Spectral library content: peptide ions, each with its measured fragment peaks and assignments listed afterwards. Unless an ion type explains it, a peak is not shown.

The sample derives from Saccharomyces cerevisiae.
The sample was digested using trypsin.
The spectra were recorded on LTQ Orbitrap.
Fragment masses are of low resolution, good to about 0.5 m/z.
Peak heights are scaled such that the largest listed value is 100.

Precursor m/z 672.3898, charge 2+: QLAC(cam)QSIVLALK
331.3 3 y(3)
444.3 5 y(4)
473.1 3 b(4)
543.5 7 y(5)
584.3 2 b(5)-NH3
656.8 8 y(6)
657.7 3 y(6) 13C
663.5 100 p-H2O 2+
743.4 6 y(7)
1031.7 2 y(9)
1102.6 7 y(10)
1180.6 4 b(11)-NH3
Match probability: 99%

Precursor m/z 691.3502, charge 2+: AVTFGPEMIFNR
289.4 4 y(2)
401.1 8 b(4)-H2O
436.3 23 y(3)
437.4 3 y(3) 13C
458.4 10 b(5)-H2O
476.2 11 b(5)
549.3 13 y(4)
550.5 2 y(4) 13C
556.0 24 y(9) 2+
606.6 100 y(10) 2+
680.5 16 y(5)
682.2 50 p-H2O 2+
833.4 6 b(8)
906.5 55 y(7)
907.5 23 y(7) 13C
928.4 8 b(9)-H2O
929.4 4 b(9)-H2O 13C
946.4 9 b(9)
947.5 4 b(9) 13C
963.5 58 y(8)
964.5 22 y(8) 13C
1110.6 18 y(9)
1111.7 7 y(9) 13C
1211.6 9 y(10)
1212.7 2 y(10) 13C
Match probability: 99%